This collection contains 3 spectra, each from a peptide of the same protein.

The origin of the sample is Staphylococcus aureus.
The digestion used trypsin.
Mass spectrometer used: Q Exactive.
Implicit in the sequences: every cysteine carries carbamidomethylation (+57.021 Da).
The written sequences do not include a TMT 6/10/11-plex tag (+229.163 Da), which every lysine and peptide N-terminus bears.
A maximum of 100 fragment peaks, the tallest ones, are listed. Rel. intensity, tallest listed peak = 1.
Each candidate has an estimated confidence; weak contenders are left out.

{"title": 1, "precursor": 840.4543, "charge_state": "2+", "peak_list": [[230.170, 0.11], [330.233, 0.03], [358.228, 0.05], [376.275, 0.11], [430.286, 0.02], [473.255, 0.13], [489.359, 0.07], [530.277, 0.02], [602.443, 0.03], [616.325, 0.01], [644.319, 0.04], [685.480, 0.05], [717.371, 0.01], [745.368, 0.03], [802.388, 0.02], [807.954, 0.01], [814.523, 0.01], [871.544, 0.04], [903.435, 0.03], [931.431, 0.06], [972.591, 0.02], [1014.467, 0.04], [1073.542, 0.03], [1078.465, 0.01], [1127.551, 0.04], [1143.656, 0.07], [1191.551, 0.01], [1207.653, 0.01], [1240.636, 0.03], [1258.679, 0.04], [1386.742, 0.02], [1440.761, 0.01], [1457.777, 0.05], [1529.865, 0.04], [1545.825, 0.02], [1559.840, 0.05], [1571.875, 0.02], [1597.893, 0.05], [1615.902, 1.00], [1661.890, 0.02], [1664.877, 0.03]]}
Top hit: QDGNTGEM[+15.9949]ILK 0.99
Fragment assignments: 230.170 [cleaved tag], 330.233 [a1], 358.228 [b1], 376.275 [y1], 473.255 [b2], 489.359 [y2], 530.277 [b3], 602.443 [y3], 616.325 [a4], 644.319 [b4], 685.480 [y4-CH4SO], 717.371 [a5], 745.368 [b5], 802.388 [b6], 814.523 [y5-CH4SO], 871.544 [y6-CH4SO], 903.435 [a7], 931.431 [b7], 972.591 [y7-CH4SO], 1014.467 [b8-CH4SO], 1078.465 [b8], 1127.551 [b9-CH4SO], 1143.656 [y9-CH4SO], 1191.551 [b9], 1207.653 [y9], 1240.636 [b10-CH4SO], 1258.679 [y10-CH4SO]

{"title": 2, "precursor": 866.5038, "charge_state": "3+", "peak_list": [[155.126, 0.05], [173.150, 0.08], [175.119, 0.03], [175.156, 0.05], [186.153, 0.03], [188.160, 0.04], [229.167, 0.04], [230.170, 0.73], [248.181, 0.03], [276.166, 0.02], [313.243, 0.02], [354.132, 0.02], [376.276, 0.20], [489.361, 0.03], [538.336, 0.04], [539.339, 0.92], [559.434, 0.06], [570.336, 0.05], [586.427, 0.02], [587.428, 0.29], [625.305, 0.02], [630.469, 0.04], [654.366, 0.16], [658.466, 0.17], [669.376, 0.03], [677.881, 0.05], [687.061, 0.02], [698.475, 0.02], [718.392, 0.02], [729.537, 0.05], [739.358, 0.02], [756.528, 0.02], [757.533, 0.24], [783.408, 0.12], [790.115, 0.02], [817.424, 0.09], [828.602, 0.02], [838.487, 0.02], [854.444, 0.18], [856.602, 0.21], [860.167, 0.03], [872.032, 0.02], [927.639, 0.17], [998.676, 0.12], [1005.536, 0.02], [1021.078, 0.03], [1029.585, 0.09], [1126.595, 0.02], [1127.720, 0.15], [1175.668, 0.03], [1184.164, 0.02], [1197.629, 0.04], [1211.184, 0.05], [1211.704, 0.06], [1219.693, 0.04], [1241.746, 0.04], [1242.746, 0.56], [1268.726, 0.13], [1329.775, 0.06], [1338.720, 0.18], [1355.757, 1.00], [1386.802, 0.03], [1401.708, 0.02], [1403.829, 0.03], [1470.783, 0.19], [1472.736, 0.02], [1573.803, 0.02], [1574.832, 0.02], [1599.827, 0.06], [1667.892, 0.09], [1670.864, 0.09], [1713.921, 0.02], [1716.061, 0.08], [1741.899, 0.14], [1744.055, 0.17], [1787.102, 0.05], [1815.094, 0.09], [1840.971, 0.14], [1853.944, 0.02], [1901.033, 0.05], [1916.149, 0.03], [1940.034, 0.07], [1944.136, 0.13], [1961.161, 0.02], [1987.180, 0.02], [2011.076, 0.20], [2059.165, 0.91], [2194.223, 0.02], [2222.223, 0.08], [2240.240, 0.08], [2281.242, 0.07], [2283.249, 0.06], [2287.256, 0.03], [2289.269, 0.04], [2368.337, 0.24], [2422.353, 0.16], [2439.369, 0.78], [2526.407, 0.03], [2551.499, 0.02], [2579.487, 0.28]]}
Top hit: KAVVAAEDSGKAEDYK 0.99
Fragment assignments: 230.170 [cleaved tag], 376.276 [y1], 539.339 [y2], 559.434 [a1], 587.428 [b1], 630.469 [a2], 654.366 [y3], 658.466 [b2], 669.376 [y8-H2O^2], 729.537 [a3], 757.533 [b3], 783.408 [y4], 828.602 [a4], 854.444 [y5], 856.602 [b4], 927.639 [b5], 998.676 [b6], 1021.078 [b14-H2O^2], 1127.720 [b7], 1211.704 [y6], 1242.746 [b8], 1268.726 [y7], 1329.775 [b9], 1338.720 [y8-NH3], 1355.757 [y8], 1386.802 [b10], 1470.783 [y9], 1599.827 [y10], 1670.864 [y11], 1716.061 [a11], 1741.899 [y12], 1744.055 [b11], 1787.102 [a12], 1815.094 [b12], 1840.971 [y13], 1916.149 [a13], 1940.034 [y14], 1944.136 [b13], 2011.076 [y15], 2059.165 [b14], 2194.223 [a15], 2222.223 [b15]

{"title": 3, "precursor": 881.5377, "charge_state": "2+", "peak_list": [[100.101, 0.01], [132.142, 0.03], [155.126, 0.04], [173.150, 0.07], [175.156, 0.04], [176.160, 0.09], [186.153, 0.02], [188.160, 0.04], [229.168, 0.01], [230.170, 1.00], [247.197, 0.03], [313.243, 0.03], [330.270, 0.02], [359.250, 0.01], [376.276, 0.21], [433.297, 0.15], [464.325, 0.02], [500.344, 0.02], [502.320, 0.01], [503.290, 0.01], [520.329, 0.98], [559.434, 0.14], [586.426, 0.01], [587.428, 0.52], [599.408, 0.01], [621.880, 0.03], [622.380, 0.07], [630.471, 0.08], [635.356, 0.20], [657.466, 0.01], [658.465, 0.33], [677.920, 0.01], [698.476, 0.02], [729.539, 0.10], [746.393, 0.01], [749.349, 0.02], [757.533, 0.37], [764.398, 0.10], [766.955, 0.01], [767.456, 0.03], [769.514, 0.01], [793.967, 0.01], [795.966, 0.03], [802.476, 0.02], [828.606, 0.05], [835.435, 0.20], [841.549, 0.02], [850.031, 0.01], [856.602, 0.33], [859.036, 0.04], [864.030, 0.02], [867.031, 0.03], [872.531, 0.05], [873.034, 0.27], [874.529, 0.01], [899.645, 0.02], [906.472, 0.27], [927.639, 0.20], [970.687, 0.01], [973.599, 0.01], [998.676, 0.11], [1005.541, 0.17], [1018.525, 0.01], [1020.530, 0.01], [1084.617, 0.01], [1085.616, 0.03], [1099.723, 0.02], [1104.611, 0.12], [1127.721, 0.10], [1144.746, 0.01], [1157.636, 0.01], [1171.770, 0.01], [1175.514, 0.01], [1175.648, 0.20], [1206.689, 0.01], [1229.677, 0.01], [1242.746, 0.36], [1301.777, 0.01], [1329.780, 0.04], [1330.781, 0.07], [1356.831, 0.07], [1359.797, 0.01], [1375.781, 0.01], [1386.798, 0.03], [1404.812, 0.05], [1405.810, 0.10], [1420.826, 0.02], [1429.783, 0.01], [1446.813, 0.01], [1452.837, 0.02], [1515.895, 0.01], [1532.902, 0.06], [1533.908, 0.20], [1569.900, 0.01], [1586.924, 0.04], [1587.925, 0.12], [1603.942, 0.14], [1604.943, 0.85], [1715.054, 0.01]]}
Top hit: KAVVAAEDSGK 0.99
Fragment assignments: 230.170 [cleaved tag], 359.250 [y1-NH3], 376.276 [y1], 433.297 [y2], 464.325 [b5^2], 502.320 [y3-H2O], 520.329 [y3], 559.434 [a1], 587.428 [b1], 621.880 [b8^2], 630.471 [a2], 635.356 [y4], 658.465 [b2], 729.539 [a3], 746.393 [y5-H2O], 757.533 [b3], 764.398 [y5], 828.606 [a4], 835.435 [y6], 856.602 [b4], 872.531 [parent-H2O^2], 899.645 [a5], 906.472 [y7], 927.639 [b5], 970.687 [a6], 998.676 [b6], 1005.541 [y8], 1099.723 [a7], 1104.611 [y9], 1127.721 [b7], 1157.636 [y10-H2O], 1175.648 [y10], 1242.746 [b8], 1301.777 [a9], 1329.780 [b9], 1386.798 [b10]

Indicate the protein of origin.
Uncharacterized protein SAV0968 (SAV0968, Q99VC2).

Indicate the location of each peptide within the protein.
KAVVAAEDSGK (62-72), KAVVAAEDSGKAEDYK (62-77), QDGNTGEMILK (230-240).

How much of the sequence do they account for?
9% coverage, from 27 of 300 residues.